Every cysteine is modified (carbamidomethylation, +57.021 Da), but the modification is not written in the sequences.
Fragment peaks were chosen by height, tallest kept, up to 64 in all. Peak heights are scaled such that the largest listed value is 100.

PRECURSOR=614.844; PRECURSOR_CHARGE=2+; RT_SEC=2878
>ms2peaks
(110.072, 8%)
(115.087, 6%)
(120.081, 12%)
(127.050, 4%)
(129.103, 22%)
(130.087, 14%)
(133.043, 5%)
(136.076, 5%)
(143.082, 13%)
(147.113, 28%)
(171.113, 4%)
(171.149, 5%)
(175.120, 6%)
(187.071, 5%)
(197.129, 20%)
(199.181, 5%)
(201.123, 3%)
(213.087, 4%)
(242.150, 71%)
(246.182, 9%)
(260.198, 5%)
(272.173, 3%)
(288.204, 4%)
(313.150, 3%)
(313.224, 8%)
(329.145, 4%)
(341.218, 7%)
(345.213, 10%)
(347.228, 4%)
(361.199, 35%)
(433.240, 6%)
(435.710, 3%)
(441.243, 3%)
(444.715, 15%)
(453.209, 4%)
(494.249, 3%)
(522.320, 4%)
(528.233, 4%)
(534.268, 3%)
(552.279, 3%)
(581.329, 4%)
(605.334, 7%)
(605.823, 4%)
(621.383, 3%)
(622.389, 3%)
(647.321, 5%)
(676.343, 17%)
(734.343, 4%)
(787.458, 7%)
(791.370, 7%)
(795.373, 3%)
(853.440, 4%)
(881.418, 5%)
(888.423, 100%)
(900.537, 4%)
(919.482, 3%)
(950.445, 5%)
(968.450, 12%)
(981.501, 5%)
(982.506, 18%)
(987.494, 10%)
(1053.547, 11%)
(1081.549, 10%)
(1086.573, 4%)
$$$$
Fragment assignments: a2 at 115.087; y1-H2O at 129.103; y1-NH3 at 130.087; b2 at 143.082; y1 at 147.113; b4 at 329.145; y3 at 345.213; y7 at 787.458; y8 at 900.537
Peptide matches:
1. AAGEISIEIPTK | 90%
Mods: none
Chemical formula: C54H93N13O19
Calculated mass: 1227.6711 Da
Share of listed intensity explained: 17%
Backbone bonds with an ion: 5 of 11
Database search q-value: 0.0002
Protein's organism: Danio rerio
Neutral mass: 1227.673 Da
Likely co-fragmented peptide: FRVEDSFSLK/2 at m/z 614.32, with y2 at 260.198; y3 at 347.228; y5 at 581.329; b6 at 734.343; b7 at 881.418; b8 at 968.450

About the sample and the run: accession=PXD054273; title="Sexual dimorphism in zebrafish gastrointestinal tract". The sample analysed here came from Danio rerio. Sample conditions: material: gastrointestinal tract. enzyme=trypsin. How were the spectra acquired? On Q Exactive HF, using HCD.